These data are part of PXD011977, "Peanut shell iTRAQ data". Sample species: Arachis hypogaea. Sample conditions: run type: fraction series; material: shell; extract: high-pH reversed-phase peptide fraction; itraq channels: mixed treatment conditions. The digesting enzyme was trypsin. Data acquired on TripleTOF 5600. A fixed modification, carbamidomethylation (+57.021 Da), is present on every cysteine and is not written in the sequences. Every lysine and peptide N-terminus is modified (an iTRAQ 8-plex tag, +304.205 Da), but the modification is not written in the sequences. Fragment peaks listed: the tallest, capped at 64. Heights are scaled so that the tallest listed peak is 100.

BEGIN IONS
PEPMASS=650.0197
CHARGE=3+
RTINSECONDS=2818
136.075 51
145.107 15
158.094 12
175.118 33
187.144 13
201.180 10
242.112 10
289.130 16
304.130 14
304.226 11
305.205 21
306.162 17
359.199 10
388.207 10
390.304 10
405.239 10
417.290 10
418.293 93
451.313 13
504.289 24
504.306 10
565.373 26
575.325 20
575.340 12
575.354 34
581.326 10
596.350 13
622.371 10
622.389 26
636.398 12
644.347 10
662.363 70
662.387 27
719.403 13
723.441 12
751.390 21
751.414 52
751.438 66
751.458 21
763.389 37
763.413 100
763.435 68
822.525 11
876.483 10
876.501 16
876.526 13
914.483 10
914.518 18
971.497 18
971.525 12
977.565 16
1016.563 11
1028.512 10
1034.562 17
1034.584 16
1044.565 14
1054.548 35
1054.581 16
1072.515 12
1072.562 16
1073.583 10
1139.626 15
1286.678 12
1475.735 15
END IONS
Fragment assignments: {"y_1 +R": 175.118, "y_2 +M": 306.162, "y_4 +VV": 504.289, "y_5 +A": 575.340, "y_6 +S": 662.363, "y_7 +T": 763.413, "y_8 +I": 876.501, "y_10 +GT": 1034.562, "b_1 +I": 418.293, "b_2 +F": 565.373, "b_3 +G": 622.389, "b_4 +E": 751.438, "b_5 +Y": 914.483, "b_6 +G": 971.525, "b_7 +T": 1072.562, "b_9 +IT": 1286.678, "y_1-NH3": 158.094, "y_2-NH3": 289.130, "y_3-NH3": 388.207, "y_10-H2O": 1016.563, "b_7-H2O": 1054.548, "a_1": 390.304, "a_7": 1044.565, "precursor-NH3^3": 644.347, "Imm-Y": 136.075}
Hits:
  IFGEYGTITSAVVMR, probability 0.99
Mods: only the fixed ones
Chemical formula: C81[13C]7H142N21[15N]O25S
Explained intensity: 51%
Bond coverage: 13 of 14
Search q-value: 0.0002
Order not shown by the fragments: none